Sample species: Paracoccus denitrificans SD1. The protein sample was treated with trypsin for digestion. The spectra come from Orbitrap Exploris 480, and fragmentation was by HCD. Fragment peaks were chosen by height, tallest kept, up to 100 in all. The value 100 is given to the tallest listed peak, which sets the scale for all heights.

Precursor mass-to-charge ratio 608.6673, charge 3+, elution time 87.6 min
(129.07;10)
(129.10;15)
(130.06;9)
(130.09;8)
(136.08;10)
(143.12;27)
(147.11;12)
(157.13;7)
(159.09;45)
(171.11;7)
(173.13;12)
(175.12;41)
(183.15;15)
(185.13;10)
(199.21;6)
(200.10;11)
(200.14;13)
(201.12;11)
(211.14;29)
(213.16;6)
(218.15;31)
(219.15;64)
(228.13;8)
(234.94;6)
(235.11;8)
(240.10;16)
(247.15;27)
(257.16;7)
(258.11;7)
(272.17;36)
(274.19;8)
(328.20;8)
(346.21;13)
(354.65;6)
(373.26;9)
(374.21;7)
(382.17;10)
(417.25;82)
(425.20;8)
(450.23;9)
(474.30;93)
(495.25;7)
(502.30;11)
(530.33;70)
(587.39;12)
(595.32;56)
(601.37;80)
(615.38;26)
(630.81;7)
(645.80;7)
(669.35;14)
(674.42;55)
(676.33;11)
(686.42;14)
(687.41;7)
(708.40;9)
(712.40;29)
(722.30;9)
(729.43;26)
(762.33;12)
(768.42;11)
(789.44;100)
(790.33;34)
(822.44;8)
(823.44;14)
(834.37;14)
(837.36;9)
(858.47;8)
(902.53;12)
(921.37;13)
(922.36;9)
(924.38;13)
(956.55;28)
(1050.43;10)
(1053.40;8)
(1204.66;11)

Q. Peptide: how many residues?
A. It has 16 residues.

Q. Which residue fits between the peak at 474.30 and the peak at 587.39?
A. gap=113.09; residue=leucine or isoleucine (L/I); residue mass=113.08

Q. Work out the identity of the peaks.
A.
y1 +R: 175.12
y2 +V: 274.19
y3 +V: 373.26
y4 +T: 474.30
y5 +I: 587.39
y6 +S: 674.42
y7 +D: 789.44
y8 +I: 902.53
y11 +STN: 1204.66
b2 +VF: 247.15
y2-17: 257.16
a2: 219.15
internal-PLY: 374.21
internal-PLYSTN: 676.33
Y immonium: 136.08

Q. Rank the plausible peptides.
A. VFPLYSTNIDSITVVR [99%]

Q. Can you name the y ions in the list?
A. y1, y2, y3, y4, y5, y6, y7, y8 and y11.

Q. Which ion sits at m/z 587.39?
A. Peak m/z 587.39 -> y5: the last 5 residues (ITVVR), charge 1+.

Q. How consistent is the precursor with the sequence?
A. m/z calculated: 608.6682. Resulting error: -1.5 ppm.